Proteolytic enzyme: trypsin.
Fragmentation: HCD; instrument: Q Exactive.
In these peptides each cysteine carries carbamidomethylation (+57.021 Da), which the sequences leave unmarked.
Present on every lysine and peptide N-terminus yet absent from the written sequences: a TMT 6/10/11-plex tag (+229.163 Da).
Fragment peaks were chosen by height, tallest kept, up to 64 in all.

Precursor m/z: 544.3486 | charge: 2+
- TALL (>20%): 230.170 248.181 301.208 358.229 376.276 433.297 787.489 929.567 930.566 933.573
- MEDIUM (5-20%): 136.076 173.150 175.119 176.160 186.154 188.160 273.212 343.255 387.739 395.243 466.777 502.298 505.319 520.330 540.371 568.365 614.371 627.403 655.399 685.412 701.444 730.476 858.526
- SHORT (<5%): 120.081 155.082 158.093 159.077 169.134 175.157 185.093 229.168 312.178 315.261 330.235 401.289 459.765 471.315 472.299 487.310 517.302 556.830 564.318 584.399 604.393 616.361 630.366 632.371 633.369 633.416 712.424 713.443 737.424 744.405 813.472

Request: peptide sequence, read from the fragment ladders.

In neutral form, the 2+ precursor at m/z 544.3486 has a mass of 1086.683 Da.

For the y series, read from the C-terminus and start from water plus a proton (19.018):
y1 376.276: +357.258 = K(+229.16)
y2 433.297: +57.021 = G
y3 520.330: +87.033 = S
y4 633.416: +113.086 = L/I
y6 787.489: +154.073 = tentatively G + P, order unknown
Difference between MH+ and the last y ion: 300.20 = A with the terminal +229.16

b series, N-terminal end first, starting from the mass of a proton (1.007):
b1 301.208: +300.201 = A with the terminal +229.16
b2 358.229: +57.021 = G
b4 568.365: +210.136 = tentatively L/I + P, order unknown
b5 655.399: +87.034 = S
b6 712.424: +57.025 = G
From the last b ion to the whole peptide (MH+ - H2O): 357.26 = K(+229.16)

b 358.229 plus y 633.416 differs from the neutral mass plus two protons by 97.05 = P

The peptide AGPLSGK is the match, with a theoretical mass of 1086.680 Da. These steps cannot tell L from I.

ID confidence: very high
Peak annotations: y_1 (376.276), y_2 (433.297), y_3 (520.330), y_4 (633.416), y_6 (787.489), b_1 (301.208), b_2 (358.229), b_4 (568.365), b_5 (655.399), b_6 (712.424), y_5-NH3 (713.443), a_1 (273.212), a_2 (330.235), a_4 (540.371), a_5 (627.403), tag ion (230.170)